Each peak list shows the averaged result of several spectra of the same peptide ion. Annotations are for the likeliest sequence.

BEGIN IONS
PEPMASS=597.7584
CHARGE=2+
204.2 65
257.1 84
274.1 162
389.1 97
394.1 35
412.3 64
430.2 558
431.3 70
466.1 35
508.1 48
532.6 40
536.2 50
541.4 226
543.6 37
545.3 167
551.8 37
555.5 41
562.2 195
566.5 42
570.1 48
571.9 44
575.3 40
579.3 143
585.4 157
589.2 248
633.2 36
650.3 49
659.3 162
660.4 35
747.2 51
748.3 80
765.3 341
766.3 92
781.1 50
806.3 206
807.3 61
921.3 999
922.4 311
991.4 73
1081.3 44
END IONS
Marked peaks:
| m/z | ion |
|---|---|
| 204.2 | y_2 |
| 430.2 | y_4 |
| 545.3 | y_5 |
| 659.3 | y_6 |
| 806.3 | y_7 |
| 921.3 | y_8 |
| 1081.3 | y_9 |
| 541.4 | y_9++ |
| 274.1 | b_2 |
| 389.1 | b_3 |
| 536.2 | b_4 |
| 650.3 | b_5 |
| 765.3 | b_6 |
| 991.4 | b_8 |
| 412.3 | y_4-H2O |
| 257.1 | b_2-NH3 |
| 633.2 | b_5-NH3 |
| 747.2 | b_6-H2O |
| 748.3 | b_6-NH3 |
| 431.3 | y_4 isotope |
| 660.4 | y_6 isotope |
| 766.3 | b_6 isotope |
| 807.3 | y_7 isotope |
| 922.4 | y_8 isotope |
Proposed sequence: LC[+57.0215]DFNDPEGK (prob. 99%)
Theoretical neutral mass: 1193.5023 Da
Matched intensity: 77%
Protein: Threonine--tRNA ligase, cytoplasmic (ths1, P87144)
Species: Schizosaccharomyces pombe
Order not fixed by the main ion series: P7-E8, G9-K10

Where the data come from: Derived from Schizosaccharomyces pombe. Fragmentation was carried out by CID. Low-resolution MS/MS; allow 0.5 m/z on fragment masses.